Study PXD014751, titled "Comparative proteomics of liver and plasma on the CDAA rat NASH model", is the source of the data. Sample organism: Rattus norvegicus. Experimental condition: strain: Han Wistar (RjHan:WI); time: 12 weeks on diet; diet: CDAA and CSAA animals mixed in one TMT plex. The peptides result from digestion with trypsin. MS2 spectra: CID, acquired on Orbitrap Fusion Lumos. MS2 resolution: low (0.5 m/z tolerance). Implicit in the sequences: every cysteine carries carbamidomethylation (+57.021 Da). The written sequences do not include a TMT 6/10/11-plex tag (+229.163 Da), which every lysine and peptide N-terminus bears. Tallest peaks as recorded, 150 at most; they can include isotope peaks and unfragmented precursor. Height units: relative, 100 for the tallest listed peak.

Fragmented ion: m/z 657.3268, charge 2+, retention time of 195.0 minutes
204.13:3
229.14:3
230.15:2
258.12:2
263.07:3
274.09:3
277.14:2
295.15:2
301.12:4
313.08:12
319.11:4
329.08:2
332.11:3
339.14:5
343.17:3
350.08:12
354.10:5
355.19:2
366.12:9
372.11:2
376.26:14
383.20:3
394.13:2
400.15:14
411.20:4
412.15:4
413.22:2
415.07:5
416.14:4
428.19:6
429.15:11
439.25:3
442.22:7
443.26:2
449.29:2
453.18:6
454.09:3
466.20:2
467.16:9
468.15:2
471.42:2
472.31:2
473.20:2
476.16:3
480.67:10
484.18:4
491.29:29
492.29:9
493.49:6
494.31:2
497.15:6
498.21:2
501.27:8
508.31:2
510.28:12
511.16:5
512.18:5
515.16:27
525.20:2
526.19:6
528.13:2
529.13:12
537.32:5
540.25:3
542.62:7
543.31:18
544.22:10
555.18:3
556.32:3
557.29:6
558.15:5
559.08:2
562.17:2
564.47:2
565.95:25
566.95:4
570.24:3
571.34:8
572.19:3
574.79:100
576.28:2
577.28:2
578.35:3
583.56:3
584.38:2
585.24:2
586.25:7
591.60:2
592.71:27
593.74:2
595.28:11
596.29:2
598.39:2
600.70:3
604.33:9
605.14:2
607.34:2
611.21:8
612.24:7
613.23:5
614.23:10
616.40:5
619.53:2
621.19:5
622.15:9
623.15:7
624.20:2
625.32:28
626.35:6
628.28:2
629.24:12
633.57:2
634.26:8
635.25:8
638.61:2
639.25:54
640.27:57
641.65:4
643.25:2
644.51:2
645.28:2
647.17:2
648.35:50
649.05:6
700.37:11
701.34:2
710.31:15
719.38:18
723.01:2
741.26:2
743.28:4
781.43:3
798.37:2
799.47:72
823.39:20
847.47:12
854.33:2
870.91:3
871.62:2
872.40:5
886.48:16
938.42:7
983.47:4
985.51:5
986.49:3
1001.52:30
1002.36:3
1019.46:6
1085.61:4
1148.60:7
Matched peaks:
* 313.08 = y2
* 428.19 = y3
* 442.22 = b2
* 443.26 = b2 iso1
* 497.15 = y4-18
* 498.21 = y4-18 iso1
* 515.16 = y4
* 543.31 = a3
* 571.34 = b3
* 572.19 = b3 iso1
* 614.23 = y5
* 648.35 = precursor-18^2+
* 700.37 = b4
* 701.34 = b4 iso1
* 743.28 = y6
* 781.43 = b5-18
* 799.47 = b5
* 872.40 = y7
* 886.48 = b6
* 983.47 = b7-18
* 1001.52 = b7
* 1002.36 = b7 iso1
* 1148.60 = b8
Leading candidate: VIEEVSDM[Oxidation]F
Confidence: 99%
Next best: none found
Molecular formula: C55[13C]4H93N10[15N]O20S; Precursor error: -2.5 ppm; Bonds covered: 7 of 8; Peptide ends: one end was not made by the enzyme; Order taken from the database: V1-I2